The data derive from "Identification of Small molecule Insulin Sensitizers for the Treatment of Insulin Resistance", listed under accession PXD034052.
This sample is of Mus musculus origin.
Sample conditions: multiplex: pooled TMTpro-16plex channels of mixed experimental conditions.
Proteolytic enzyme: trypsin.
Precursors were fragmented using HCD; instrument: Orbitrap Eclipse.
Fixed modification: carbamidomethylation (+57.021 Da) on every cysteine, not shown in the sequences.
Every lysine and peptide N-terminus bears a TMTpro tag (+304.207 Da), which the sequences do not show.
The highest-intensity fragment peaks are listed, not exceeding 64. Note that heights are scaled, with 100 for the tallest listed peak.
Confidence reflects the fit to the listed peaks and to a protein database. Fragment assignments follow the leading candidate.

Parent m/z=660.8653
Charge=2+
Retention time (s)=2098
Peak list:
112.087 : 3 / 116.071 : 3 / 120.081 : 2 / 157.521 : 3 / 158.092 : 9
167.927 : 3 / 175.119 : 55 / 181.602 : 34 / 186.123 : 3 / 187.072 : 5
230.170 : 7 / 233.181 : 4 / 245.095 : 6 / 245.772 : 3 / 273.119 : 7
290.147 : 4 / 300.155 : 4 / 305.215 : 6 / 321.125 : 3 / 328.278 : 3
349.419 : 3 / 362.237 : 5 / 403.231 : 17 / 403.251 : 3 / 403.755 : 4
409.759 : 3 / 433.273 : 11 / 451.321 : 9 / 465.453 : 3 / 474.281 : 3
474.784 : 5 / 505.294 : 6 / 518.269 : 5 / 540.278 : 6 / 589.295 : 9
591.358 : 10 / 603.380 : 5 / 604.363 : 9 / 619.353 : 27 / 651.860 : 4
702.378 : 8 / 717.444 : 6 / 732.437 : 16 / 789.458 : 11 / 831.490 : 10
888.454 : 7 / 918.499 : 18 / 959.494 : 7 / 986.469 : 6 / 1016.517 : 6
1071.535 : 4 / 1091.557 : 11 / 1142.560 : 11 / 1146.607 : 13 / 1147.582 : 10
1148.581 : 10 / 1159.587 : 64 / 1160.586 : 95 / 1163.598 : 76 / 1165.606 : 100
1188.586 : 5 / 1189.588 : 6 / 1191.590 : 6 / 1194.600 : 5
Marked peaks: 112.087 [immonium R-17], 158.092 [y1-17], 175.119 [y1], 273.119 [y2-17], 290.147 [y2], 300.155 [internal LGE], 305.215 [intact tag], 362.237 [b1], 403.231 [y3], 433.273 [b2], 589.295 [y5], 591.358 [a3], 619.353 [b3], 651.860 [precursor-18^2+], 702.378 [y6], 732.437 [b4], 789.458 [b5], 888.454 [y7], 918.499 [b6], 959.494 [y8], 1146.607 [b8]
Match: GAWLGELDR (confidence 99%)
PTMs: only the fixed ones | Molecular formula: C53[13C]7H94N14[15N]2O17 | Error: +0.2 ppm | Explained intensity: 30% | Bonds covered: 8 of 8 | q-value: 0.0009 | Source protein: Ras association (RalGDS/AF-6) and pleckstrin homology domains 1 (Raph1, F2Z3U3) | Residues: 29-37 | Protein's organism: Mus musculus | Termini: one end was not made by the enzyme | Order taken from the database: none